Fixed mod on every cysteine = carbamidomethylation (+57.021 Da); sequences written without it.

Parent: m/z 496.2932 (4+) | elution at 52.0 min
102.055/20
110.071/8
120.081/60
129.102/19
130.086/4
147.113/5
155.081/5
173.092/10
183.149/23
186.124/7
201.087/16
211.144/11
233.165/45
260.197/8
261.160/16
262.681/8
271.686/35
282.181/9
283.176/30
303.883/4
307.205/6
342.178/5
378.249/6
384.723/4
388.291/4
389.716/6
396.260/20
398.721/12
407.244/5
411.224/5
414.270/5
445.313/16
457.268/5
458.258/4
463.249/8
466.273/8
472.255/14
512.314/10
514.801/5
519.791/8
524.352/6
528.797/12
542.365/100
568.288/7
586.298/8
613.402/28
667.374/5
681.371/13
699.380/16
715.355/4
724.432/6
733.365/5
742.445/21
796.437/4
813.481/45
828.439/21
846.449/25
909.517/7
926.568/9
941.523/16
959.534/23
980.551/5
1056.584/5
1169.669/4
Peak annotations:
* 147.113 = y1 +K
* 260.197 = y2 +L
* 388.291 = y3 +K
* 445.313 = y4 +G
* 542.365 = y5 +P
* 271.686 = y5^2
* 613.402 = y6 +A
* 307.205 = y6^2
* 742.445 = y7 +E
* 813.481 = y8 +A
* 407.244 = y8^2
* 926.568 = y9 +I
* 512.314 = y10^2 +P
* 261.160 = b2 +LF
* 846.449 = b7
* 959.534 = b8 +L
* 1056.584 = b9 +P
* 528.797 = b9^2
* 1169.669 = b10 +I
* 129.102 = y1-H2O
* 130.086 = y1-NH3
* 724.432 = y7-H2O
* 828.439 = b7-H2O
* 941.523 = b8-H2O
* 519.791 = b9-H2O^2
* 909.517 = b17-H2O^2
* 233.165 = a2
* 155.081 = int. PG
* 173.092 = int. AE-CO
* 183.149 = int. LP-CO
* 186.124 = int. GK
* 201.087 = int. AE
* 211.144 = int. LP
* 282.181 = int. PIA
* 283.176 = int. PGK
* 396.260 = int. PGKL
* 411.224 = int. PIAE
* 102.055 = Imm-E
* 110.071 = Imm-H
* 120.081 = Imm-F
Hits:
#1 LFLFHTSLPIAEAPGKLK | near certain
Molecular formula: C96H152N22O23
Calculated monoisotopic mass: 1981.1401 Da
Precursor error: +1.8 ppm
Explained intensity: 81%
Taxon: Homo sapiens
Precursor neutral mass: 1981.144 Da
Order taken from the database: L1-F2, L3-S7

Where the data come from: organism=Homo sapiens. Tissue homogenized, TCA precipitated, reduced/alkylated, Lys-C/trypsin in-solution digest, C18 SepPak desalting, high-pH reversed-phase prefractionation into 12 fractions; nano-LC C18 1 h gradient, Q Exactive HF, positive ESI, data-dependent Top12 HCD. Recorded for this sample: material: right atrium biopsy; clinical group: mitral valve regurgitation; fraction: 7. Digestion enzyme: trypsin. The data were collected using HCD fragmentation.